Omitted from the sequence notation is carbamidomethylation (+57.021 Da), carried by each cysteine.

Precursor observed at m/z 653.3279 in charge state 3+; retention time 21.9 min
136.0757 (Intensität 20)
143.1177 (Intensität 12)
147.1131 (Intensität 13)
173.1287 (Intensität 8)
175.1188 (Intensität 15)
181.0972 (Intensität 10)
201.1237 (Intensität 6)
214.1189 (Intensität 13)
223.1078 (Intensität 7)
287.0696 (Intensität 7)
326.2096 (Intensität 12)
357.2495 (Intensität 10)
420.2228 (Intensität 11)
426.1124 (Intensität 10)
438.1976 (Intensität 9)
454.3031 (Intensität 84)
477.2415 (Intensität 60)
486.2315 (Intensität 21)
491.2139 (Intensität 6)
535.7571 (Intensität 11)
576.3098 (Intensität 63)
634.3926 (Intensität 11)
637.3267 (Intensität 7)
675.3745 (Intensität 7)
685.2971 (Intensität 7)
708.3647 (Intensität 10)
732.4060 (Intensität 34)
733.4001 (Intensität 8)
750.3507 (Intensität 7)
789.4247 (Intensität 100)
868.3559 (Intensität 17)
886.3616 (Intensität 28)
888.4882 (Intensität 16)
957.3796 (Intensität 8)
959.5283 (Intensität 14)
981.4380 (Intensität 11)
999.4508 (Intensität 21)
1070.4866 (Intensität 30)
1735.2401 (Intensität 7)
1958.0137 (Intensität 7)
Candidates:
- TSNTHGSGSGIAVGGVVGGSTR, very strong
Mods: none
Formula: C78H132N28O31
Calculated monoisotopic mass: 1956.9613 Da
Precursor error: +0.3 ppm
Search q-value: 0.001
Neutral mass: 1956.962 Da
Peptide ends: one end was not made by the enzyme
Residues the ladder does not order: T1-S7, G8-G10, G19-T21
Marked peaks:
y(1) 175.12
y(4) 420.22
y(5) 477.24
y(6) 576.31
y(7) 675.37
y(8) 732.41
y(9) 789.42
y(10) 888.49
y(11) 959.53
b(7) 685.30
b(10) 886.36
b(11) 999.45
b(12) 1070.49
b(12)++ 535.76
b(10)-H2O 868.36
b(11)-H2O 981.44
b(11)-H2O++ 491.21
int(VGG) 214.12

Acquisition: Protease: trypsin. The technique used to fragment the peptides was HCD.